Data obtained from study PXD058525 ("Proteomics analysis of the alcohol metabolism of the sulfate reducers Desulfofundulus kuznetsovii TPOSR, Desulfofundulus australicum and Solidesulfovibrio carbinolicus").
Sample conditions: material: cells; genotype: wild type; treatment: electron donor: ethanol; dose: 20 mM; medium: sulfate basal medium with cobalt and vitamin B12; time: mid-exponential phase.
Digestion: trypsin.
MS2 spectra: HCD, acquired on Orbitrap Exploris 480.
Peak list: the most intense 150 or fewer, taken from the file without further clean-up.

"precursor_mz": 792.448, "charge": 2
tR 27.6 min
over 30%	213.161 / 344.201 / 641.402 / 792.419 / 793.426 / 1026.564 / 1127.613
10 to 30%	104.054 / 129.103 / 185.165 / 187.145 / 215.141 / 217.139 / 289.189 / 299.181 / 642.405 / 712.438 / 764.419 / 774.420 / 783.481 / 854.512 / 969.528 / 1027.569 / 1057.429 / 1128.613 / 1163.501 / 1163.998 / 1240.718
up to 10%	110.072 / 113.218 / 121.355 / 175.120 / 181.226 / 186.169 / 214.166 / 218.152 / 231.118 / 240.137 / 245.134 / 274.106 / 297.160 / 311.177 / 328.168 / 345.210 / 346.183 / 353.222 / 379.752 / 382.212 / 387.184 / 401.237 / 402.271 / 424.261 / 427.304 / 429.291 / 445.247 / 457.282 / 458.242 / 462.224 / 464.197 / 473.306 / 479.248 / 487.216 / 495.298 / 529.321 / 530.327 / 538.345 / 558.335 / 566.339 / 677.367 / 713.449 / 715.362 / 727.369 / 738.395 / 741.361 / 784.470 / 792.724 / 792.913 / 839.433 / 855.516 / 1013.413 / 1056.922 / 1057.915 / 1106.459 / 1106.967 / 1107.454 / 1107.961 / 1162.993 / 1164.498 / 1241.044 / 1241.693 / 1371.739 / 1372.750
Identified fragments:
104.054	Imm-M
129.103	y1-H2O
185.165	a2
186.169	a2 iso1
187.145	int(LT-CO)
213.161	b2
214.166	b2 iso1
215.141	int(LT)
217.139	int(ML-CO)
218.152	y2
231.118	int(VM)
240.137	int(AAP)
245.134	int(ML)
274.106	int(TGD)
289.189	y3
328.168	int(MLT-H2O)
344.201	b3
346.183	int(MLT)
353.222	int(PAAI)
402.271	y4
424.261	int(PAAIA)
429.291	a4
445.247	int(VMLT)
457.282	b4
473.306	y5
495.298	int(PAAIAA)
558.335	b5
641.402	y7
642.405	y7 iso1
677.367	y15-H2O(2+)
712.438	y8
783.481	y9
854.512	y10
855.516	y10 iso1
969.528	y11
1026.564	y12
1027.569	y12 iso1
1127.613	y13
1128.613	y13 iso1
1371.739	y15
1372.750	y15 iso1
ID: LVMLTGDAAAPAAIAAK - almost certain
PTMs: none
Theoretical neutral mass: 1582.8753 Da
Matched intensity: 59%
Cleavages seen: 13 of 16
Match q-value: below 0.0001
From protein: P-type Zn(2+) transporter (C3Y92_13005, A0A4P6HN86)
Stretches of unproven order: L1-V2, P11-A12, A16-K17